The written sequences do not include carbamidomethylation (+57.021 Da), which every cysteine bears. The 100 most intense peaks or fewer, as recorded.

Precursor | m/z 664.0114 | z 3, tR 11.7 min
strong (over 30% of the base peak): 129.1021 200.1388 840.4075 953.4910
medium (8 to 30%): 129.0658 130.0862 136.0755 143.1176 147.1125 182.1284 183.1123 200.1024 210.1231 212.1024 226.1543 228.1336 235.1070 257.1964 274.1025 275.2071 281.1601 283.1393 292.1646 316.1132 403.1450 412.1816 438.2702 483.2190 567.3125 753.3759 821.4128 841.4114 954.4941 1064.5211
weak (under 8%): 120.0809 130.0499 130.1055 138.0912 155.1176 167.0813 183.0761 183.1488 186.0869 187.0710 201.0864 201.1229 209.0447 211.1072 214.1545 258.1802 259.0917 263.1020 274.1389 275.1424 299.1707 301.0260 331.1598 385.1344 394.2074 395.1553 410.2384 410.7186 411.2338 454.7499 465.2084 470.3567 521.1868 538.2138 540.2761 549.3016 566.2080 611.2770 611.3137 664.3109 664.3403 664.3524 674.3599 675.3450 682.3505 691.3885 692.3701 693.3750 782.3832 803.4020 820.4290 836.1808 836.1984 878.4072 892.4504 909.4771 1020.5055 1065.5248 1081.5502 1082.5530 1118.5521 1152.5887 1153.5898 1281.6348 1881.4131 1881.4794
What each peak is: 129.1021 -> y1-H2O; 130.0862 -> y1-NH3; 130.1055 -> y1-H2O+i; 136.0755 -> imm(Y); 147.1125 -> y1; 183.0761 -> internal AE-H2O; 183.1123 -> internal LS-H2O; 186.0869 -> internal NA; 187.0710 -> internal GE; 200.1024 -> internal AQ; 200.1388 -> a2; 201.0864 -> internal AE; 201.1229 -> internal LS; 210.1231 -> b2-H2O; 211.1072 -> b2-NH3; 212.1024 -> internal PN; 226.1543 -> internal KP; 228.1336 -> b2; 257.1964 -> y2-H2O; 258.1802 -> y2-NH3; 259.0917 -> internal EE; 274.1025 -> internal SGE; 275.2071 -> y2; 281.1601 -> b3-H2O; 283.1393 -> internal PNA; 292.1646 -> internal YK; 299.1707 -> b3; 316.1132 -> internal GEE; 403.1450 -> internal SGEE; 410.2384 -> b4-NH3; 410.7186 -> b8-H2O^2; 411.2338 -> internal AKPN; 412.1816 -> internal PNAE; 438.2702 -> y3; 483.2190 -> internal PNAEA; 549.3016 -> y4-H2O; 567.3125 -> y4; 611.2770 -> internal PNAEAQ; 691.3885 -> b7-H2O; 692.3701 -> b7-NH3; 693.3750 -> b7-NH3+i; 753.3759 -> y6; 782.3832 -> y14^2; 820.4290 -> b8-H2O; 821.4128 -> b8-NH3; 840.4075 -> y7; 841.4114 -> y7+i; 892.4504 -> b9-NH3; 909.4771 -> b9; 953.4910 -> y8; 954.4941 -> y8+i; 1020.5055 -> b10-NH3; 1064.5211 -> y9-NH3; 1065.5248 -> y9-NH3+i; 1081.5502 -> y9; 1082.5530 -> y9+i; 1152.5887 -> y10; 1153.5898 -> y10+i; 1281.6348 -> y11
Candidates:
1) QVAKPNAEAQLSGEEYKK [0.99]
Modified residues: none
Molecular formula: C86H140N24O30
Theoretical neutral mass: 1989.0167 Da
Mass error: -2.2 ppm
Bonds covered: 13 of 17
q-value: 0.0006
Measured neutral mass: 1989.012 Da
Residues the ladder does not order: Q1-V2, P5-A7, G13-E14

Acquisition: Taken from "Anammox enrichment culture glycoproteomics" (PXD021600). Organisms in this study: Candidatus Kuenenia stuttgartensis and Candidatus Brocadia sapporoensis. Conditions of this sample: material: enrichment culture biomass. Protease used: trypsin. Mass spectrometer Q Exactive, fragmentation HCD.